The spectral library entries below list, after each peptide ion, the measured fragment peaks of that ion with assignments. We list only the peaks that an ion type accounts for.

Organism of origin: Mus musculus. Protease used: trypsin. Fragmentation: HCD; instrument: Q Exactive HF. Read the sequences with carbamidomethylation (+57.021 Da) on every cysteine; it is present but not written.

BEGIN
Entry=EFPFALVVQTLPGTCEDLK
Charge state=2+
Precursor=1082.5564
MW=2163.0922
No.;Product m/z;Relative;annotation
1;217.134;94;int. FP-CO
2;245.129;116;int. FP
3;249.124;38;a2
4;260.198;25;y2
5;277.119;48;b2
6;316.166;284;int. PFA
7;356.162;44;b3-H2O
8;375.224;25;y3
9;429.250;198;int. PFAL
10;503.231;104;b4-H2O
11;528.320;186;int. PFALV
12;545.205;53;int. PGTCE
13;564.284;36;a5
14;574.267;185;b5-H2O
15;592.277;112;b5
16;627.387;68;int. PFALVV
17;660.231;154;int. PGTCED
18;664.298;71;y5
19;677.365;28;a6
20;687.351;89;b6-H2O
21;705.361;192;b6
22;765.347;36;y6
23;776.436;25;a7
24;786.419;47;b7-H2O
25;804.430;135;b7
26;822.368;56;y7
27;901.404;64;y8-H2O
28;903.500;53;b8
29;919.420;999;y8
30;1032.504;181;y9
31;1132.607;22;b10
32;1133.552;208;y10
33;1243.597;29;y11-H2O
34;1244.590;186;y11-NH3
35;1261.610;114;y11
36;1342.658;44;y12-H2O
37;1360.680;341;y12
38;1459.752;141;y13
39;1572.832;76;y14
40;1643.860;34;y15
END
Probability correct: 99%

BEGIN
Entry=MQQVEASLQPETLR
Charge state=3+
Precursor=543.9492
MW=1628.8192
No.;Product m/z;Relative;annotation
1;173.129;53;int. SL-CO
2;175.119;88;y1
3;183.113;16;int. SL-H2O
4;199.108;26;int. PE-CO
5;201.124;26;int. SL
6;227.103;27;int. PE
7;228.134;18;int. QV
8;242.150;52;int. LQ
9;243.080;16;b2-NH3
10;257.125;24;int. QQ
11;260.107;73;b2
12;288.203;22;y2
13;299.172;17;y5-H2O^2+
14;300.155;17;int. VEA
15;308.177;167;y5^2+
16;328.151;32;int. PET
17;339.167;33;int. QVE-H2O
18;357.177;29;int. QVE
19;363.201;70;y6-H2O^2+
20;388.165;95;b3
21;389.251;114;y3
22;487.234;71;b4
23;500.282;20;y4-H2O
24;518.294;87;y4
25;597.335;20;y5-H2O
26;598.321;40;y5-NH3
27;615.347;999;y5
28;616.278;56;b5
29;687.313;37;b6
30;725.394;28;y6-H2O
31;726.379;115;y6-NH3
32;743.405;127;y6
33;756.335;91;b7-H2O
34;774.346;59;b7
35;856.488;26;y7
36;943.520;17;y8
END
Probability correct: 99%

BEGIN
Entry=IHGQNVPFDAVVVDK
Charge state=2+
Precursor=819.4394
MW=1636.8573
No.;Product m/z;Relative;annotation
1;147.113;219;y1
2;195.088;103;int. HG
3;223.155;192;a2
4;251.151;999;b2
5;262.140;370;y2
6;300.131;53;int. GQN
7;308.172;184;b3
8;360.156;160;int. PFD
9;361.208;330;y3
10;399.199;73;int. GQNV
11;431.193;142;int. PFDA
12;436.231;119;b4
13;460.277;282;y4
14;504.750;47;b9^2+
15;530.261;192;int. PFDAV
16;533.246;71;b5-NH3
17;540.268;174;b10^2+
18;550.273;161;b5
19;559.346;69;y5
20;589.801;46;b11^2+
21;621.348;143;a6
22;629.330;218;int. PFDAVV
23;630.384;183;y6
24;632.316;132;b6-NH3
25;649.342;688;b6
26;745.409;46;y7
27;754.383;48;y14-NH3^2+
28;762.896;252;y14^2+
29;763.396;325;y14^2+ M+1
30;989.532;843;y9
31;1008.486;56;b9
32;1079.528;177;b10
33;1088.598;97;y10
34;1178.598;147;b11
35;1202.647;104;y11
36;1277.666;113;b12
37;1313.681;45;y12-NH3
38;1376.742;53;b13
39;1387.725;558;y13
END
Probability correct: 99%

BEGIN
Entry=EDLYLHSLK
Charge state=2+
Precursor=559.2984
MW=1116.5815
No.;Product m/z;Relative;annotation
1;147.113;450;y1
2;173.129;92;int. SL-CO
3;201.124;151;int. SL
4;217.082;179;a2
5;225.098;225;int. HS
6;227.066;402;b2-H2O
7;245.077;694;b2
8;249.160;210;int. LY-CO
9;251.151;143;int. LH
10;260.197;135;y2
11;277.155;90;int. LY
12;320.172;75;int. LHS-H2O
13;338.182;256;int. LHS
14;340.151;140;b3-H2O
15;347.229;641;y3
16;358.161;218;b3
17;380.722;170;y6^2+
18;414.214;132;int. YLH
19;437.264;191;y7^2+
20;451.266;75;int. LHSL
21;466.278;209;y4-H2O
22;484.288;863;y4
23;501.246;67;int. YLHS
24;503.216;183;b4-H2O
25;550.293;380;parent-H2O^2+
26;579.363;88;y5-H2O
27;597.372;909;y5
28;742.422;84;y6-H2O
29;753.357;85;b6-H2O
30;760.436;999;y6
31;840.386;133;b7-H2O
32;873.521;327;y7
33;953.469;72;b8-H2O
34;988.547;135;y8
END
Probability correct: 99%

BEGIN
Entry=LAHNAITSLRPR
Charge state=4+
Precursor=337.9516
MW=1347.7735
No.;Product m/z;Relative;annotation
1;157.134;64;a2
2;158.093;127;y1-NH3
3;175.119;206;y1
4;181.109;230;int. AH-CO
5;186.088;139;int. NA
6;209.104;496;int. AH
7;252.110;82;int. HN
8;272.172;189;y2
9;299.172;58;int. NAI
10;314.698;139;y5^2+
11;322.188;69;b3
12;323.147;145;int. AHN
13;343.209;71;y9^3+
14;365.222;787;y6^2+
15;388.892;459;y10^3+
16;411.248;65;y3-NH3
17;412.570;130;y11^3+
18;421.765;268;y7^2+
19;436.231;89;b4
20;457.283;302;y8^2+
21;505.300;54;y9-H2O^2+
22;505.795;90;y9-NH3^2+
23;507.268;197;b5
24;514.305;999;y9^2+
25;524.331;92;y4-NH3
26;611.364;163;y5-NH3
27;712.413;141;y6-NH3
28;729.439;119;y6
END
Probability correct: 99%